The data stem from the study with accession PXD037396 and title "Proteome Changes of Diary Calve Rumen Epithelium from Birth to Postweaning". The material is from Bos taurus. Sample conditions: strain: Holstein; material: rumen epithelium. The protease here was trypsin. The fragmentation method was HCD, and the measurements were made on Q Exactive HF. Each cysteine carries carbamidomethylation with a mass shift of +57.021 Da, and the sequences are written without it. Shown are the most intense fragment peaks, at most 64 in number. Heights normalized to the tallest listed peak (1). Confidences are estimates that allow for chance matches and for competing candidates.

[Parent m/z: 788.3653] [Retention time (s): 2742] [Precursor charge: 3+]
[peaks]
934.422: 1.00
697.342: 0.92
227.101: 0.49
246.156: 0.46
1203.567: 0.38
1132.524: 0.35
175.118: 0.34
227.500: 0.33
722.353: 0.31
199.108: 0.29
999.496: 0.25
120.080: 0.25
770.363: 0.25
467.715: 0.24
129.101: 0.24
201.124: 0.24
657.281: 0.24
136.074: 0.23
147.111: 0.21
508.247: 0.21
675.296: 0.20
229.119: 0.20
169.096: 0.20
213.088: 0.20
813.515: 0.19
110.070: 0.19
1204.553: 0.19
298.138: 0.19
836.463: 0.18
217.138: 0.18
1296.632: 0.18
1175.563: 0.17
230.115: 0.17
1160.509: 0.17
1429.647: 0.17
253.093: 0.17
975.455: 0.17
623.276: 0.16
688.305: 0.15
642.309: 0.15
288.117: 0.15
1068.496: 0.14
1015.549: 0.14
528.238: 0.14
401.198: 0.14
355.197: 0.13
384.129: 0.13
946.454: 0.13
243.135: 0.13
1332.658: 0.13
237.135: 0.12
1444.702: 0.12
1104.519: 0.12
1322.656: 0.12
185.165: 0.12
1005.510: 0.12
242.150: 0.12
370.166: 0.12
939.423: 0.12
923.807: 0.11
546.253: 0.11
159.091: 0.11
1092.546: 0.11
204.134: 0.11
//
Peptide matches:
1) LDNEFDRLEAPEPDVDFDAR (confident, 99%)
PTMs: none; Theoretical neutral mass: 2362.0713 Da; Precursor error: +1.2 ppm; Share of listed intensity explained: 37%; Cleavages seen: 10 of 19; From protein: EMILIN-2 (EMILIN2, A0A3Q1LL18); Residues whose order the peaks leave open: L1-D2, N3-E4, F5-E9, P11-E12, P13-D14, F17-D18
Fragment matches: 120.080 [imm. F], 175.118 [y1], 201.124 [a2], 229.119 [b2], 246.156 [y2], 298.138 [internal-EAP], 467.715 [y8++], 508.247 [y4], 623.276 [y5], 642.309 [b11-NH3++], 722.353 [y6], 934.422 [y8], 946.454 [y16++], 1132.524 [b9], 1160.509 [y10], 1175.563 [a10], 1203.567 [b10], 1429.647 [b12]